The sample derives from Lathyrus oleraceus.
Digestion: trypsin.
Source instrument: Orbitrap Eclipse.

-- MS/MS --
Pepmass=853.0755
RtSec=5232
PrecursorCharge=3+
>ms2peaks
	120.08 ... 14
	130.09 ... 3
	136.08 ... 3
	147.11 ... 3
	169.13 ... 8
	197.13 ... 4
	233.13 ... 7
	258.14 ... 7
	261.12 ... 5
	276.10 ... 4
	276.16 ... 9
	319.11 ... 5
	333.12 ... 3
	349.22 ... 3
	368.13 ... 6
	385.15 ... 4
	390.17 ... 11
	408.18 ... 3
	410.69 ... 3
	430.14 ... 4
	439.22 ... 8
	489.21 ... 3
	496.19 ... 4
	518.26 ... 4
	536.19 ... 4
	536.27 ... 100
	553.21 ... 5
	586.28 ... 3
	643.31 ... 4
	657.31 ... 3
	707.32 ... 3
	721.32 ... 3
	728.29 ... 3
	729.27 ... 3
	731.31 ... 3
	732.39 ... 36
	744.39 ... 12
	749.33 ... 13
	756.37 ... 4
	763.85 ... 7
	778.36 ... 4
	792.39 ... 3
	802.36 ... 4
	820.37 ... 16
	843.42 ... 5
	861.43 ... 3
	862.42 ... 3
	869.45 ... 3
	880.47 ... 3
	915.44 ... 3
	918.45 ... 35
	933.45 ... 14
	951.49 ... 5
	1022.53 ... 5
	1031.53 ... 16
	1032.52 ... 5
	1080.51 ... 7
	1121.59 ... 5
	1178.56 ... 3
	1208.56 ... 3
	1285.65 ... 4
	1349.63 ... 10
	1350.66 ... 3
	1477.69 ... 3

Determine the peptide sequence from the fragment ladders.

In neutral form, the 3+ precursor at m/z 853.0755 has a mass of 2556.205 Da.

The y ions, taken from the C-terminus, build up from water plus a proton (19.018):
y1 147.11: +128.09 = K
y2 276.16: +129.05 = E
y3 439.22: +163.06 = Y
y4 536.27: +97.05 = P
y6 732.39: +196.12 = a gap that could be P + V
y7 861.43: +129.04 = E
y8 918.45: +57.02 = G
y9 1031.53: +113.08 = L/I
y10 1178.56: +147.03 = M(+15.99)
y12 1349.63: +171.07 = a gap that could be G + N
y13 1477.69: +128.06 = Q
From: last y ion; to: whole peptide (MH+); difference: 1079.52 = a gap, left open

For the b series, read from the N-terminus and start from a proton (1.007):
b(n) 368.13: +367.12 = a gap, left open
b(n) 496.19: +128.06 = Q
b(n) 553.21: +57.02 = G
b(n) 749.33: +196.12 = a gap that could be P + V
b(n) 820.37: +71.04 = A
b(n) 933.45: +113.08 = L/I
b(n) 1080.51: +147.06 = F

Partial sequence: [gap 367.12]QG[gap 196.12]ALFQ[gap 171.07]M(+15.99)LGE[gap 196.12]PYEK. Each L may be isoleucine.

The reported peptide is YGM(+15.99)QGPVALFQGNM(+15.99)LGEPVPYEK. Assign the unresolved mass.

YGM(+15.99) accounts for the 367.12 gap (calc. 367.120).
PV accounts for the 196.12 gap (calc. 196.121).
GN accounts for the 171.07 gap (calc. 171.064).
PV accounts for the 196.12 gap (calc. 196.121).
The peptide's calculated mass is 2556.203 Da.

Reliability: confident
Peak annotations: 147.11 -> y1 | 276.16 -> y2 | 439.22 -> y3 | 536.27 -> y4 | 732.39 -> y6 | 861.43 -> y7 | 918.45 -> y8 | 1031.53 -> y9 | 1178.56 -> y10 | 1349.63 -> y12 | 1477.69 -> y13 | 368.13 -> b3 | 496.19 -> b4 | 553.21 -> b5 | 749.33 -> b7 | 820.37 -> b8 | 933.45 -> b9 | 1080.51 -> b10 | 130.09 -> y1-NH3 | 258.14 -> y2-H2O | 518.26 -> y4-H2O | 843.42 -> y7-H2O | 489.21 -> b5-CH4SO | 536.19 -> b5-NH3 | 731.31 -> b7-H2O | 756.37 -> b8-CH4SO | 802.36 -> b8-H2O | 869.45 -> b9-CH4SO | 915.44 -> b9-H2O | 169.13 -> PV-CO internal | 197.13 -> PV internal | 233.13 -> M(+15.99)L-CO internal | 261.12 -> M(+15.99)L internal | 276.10 -> M(+15.99)Q internal | 319.11 -> GNM(+15.99) internal | 333.12 -> GM(+15.99)Q internal | 390.17 -> PYE internal | 120.08 -> imm(F) | 136.08 -> imm(Y)